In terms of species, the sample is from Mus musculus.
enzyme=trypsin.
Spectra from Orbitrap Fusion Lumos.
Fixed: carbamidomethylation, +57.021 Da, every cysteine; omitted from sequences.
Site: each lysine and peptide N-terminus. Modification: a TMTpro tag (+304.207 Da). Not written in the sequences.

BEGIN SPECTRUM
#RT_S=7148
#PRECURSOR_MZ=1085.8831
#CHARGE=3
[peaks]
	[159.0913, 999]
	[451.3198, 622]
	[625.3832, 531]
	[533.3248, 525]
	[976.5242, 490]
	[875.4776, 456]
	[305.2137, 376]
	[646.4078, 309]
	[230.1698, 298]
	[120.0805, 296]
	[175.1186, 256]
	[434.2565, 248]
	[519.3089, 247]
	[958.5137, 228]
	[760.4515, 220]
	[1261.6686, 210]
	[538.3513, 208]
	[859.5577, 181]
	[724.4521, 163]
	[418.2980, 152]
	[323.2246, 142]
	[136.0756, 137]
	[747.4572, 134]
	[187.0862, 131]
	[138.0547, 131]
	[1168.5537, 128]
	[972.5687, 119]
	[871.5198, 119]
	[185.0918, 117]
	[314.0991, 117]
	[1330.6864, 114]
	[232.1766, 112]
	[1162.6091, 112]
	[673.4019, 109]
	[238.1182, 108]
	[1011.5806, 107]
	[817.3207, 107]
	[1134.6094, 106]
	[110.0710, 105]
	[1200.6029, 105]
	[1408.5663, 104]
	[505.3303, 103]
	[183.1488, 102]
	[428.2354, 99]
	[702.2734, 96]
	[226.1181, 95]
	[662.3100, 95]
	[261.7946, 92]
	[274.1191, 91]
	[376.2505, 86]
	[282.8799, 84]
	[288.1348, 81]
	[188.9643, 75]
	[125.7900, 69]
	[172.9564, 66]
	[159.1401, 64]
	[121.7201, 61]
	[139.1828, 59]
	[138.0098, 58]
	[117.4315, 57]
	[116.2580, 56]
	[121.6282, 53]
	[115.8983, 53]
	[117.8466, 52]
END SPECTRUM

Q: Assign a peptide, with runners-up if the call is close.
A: EVLNDTWVSFPSWSEDSTFVSSK
P(correct): 0.99

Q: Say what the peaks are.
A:
451.3198: y1
538.3513: y2
625.3832: y3
724.4521: y4
871.5198: y5
972.5687: y6
434.2565: b1
533.3248: b2
646.4078: b3
760.4515: b4
875.4776: b5
976.5242: b6
1162.6091: b7
1261.6686: b8
958.5137: b6-H2O
1330.6864: b9-H2O
505.3303: a2
1134.6094: a7
185.0918: int(PS)
274.1191: int(SW)
288.1348: int(TW)
702.2734: int(PSWSED)
120.0805: immonium F
159.0913: immonium W
305.2137: whole tag

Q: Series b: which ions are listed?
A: b1, b2, b3, b4, b5, b6, b7 and b8.

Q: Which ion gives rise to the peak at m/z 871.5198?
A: It is y5 at m/z 871.5198: the last 5 residues (FVSSK), charge 1+.

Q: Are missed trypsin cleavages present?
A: No site was missed.

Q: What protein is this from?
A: Paired amphipathic helix protein Sin3a (Sin3a, Q60520), residues 580 to 602 (other genes whose proteins hold it: 1).